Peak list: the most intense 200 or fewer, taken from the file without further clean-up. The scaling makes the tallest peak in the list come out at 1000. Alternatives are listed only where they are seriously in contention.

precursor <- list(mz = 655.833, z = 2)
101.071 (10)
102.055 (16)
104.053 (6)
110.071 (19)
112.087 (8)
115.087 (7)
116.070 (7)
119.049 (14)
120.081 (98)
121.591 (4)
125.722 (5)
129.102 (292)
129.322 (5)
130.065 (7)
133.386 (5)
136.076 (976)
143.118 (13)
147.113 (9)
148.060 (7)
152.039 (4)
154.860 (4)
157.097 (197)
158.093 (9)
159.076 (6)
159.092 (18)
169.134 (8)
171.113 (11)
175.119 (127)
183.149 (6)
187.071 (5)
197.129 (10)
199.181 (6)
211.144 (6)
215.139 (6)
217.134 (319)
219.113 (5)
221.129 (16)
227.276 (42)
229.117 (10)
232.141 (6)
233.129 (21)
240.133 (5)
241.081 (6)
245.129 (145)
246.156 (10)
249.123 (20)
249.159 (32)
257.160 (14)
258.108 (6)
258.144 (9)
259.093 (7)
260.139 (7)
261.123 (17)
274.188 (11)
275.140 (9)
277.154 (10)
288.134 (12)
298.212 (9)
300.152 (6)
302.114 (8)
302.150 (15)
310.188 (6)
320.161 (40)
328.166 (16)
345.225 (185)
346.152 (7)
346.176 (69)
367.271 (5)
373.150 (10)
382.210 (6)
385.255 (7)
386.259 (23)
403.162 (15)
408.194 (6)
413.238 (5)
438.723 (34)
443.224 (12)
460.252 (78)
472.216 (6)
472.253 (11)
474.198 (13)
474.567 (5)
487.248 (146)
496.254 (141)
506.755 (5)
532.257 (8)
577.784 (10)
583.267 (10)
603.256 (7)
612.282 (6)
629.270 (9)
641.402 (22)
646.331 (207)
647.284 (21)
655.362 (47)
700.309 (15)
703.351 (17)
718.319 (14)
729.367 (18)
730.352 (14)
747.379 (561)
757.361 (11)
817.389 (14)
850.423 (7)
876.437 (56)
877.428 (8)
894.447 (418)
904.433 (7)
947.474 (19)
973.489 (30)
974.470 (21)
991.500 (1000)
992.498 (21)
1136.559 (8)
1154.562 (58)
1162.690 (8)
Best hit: [+43.0058]-LYPFTWDAVR
Posterior probability: 0.85
Modifications: carbamylation on the N-terminus
Molecular formula: C63H87N15O16
Calculated mass: 1309.6455 Da
Measured neutral mass: 1309.651 Da
Matched peaks: 112.09 [immonium R-NH3] | 120.08 [immonium F] | 129.10 [a1] | 136.08 [immonium Y] | 143.12 [internal AV-CO] | 157.10 [b1] | 158.09 [y1-NH3] | 159.08 [internal DA-CO] | 159.09 [immonium W] | 171.11 [internal AV] | 175.12 [y1] | 187.07 [internal DA] | 217.13 [internal PF-CO] | 221.13 [internal FT-CO] | 233.13 [internal YP-CO] | 245.13 [internal PF] | 249.12 [internal FT] | 257.16 [y2-NH3] | 260.14 [internal TW-CO] | 261.12 [internal YP] | 274.19 [y2] | 288.13 [internal TW] | 302.11 [internal WD] | 302.15 [b2-H2O] | 320.16 [b2] | 328.17 [internal PFT-H2O] | 345.23 [y3] | 346.18 [internal PFT] | 373.15 [internal WDA] | 403.16 [internal TWD] | 408.19 [internal YPF] | 438.72 [y7-H2O 2+] | 443.22 [y4-NH3] | 460.25 [y4] | 472.22 [internal WDAV] | 474.20 [internal TWDA] | 487.25 [y8-H2O 2+] | 496.25 [y8 2+] | 532.26 [internal PFTW] | 577.78 [y9 2+] | 646.33 [y5] | 647.28 [internal PFTWD] | 718.32 [internal PFTWDA] | 729.37 [y6-H2O] | 730.35 [y6-NH3] | 747.38 [y6] | 876.44 [y7-H2O] | 877.43 [y7-NH3] | 894.45 [y7] | 973.49 [y8-H2O] | 974.47 [y8-NH3] | 991.50 [y8] | 992.50 [y8 M+1] | 1154.56 [y9]

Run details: The proteins underwent trypsin digestion. Note that fragmentation was by HCD.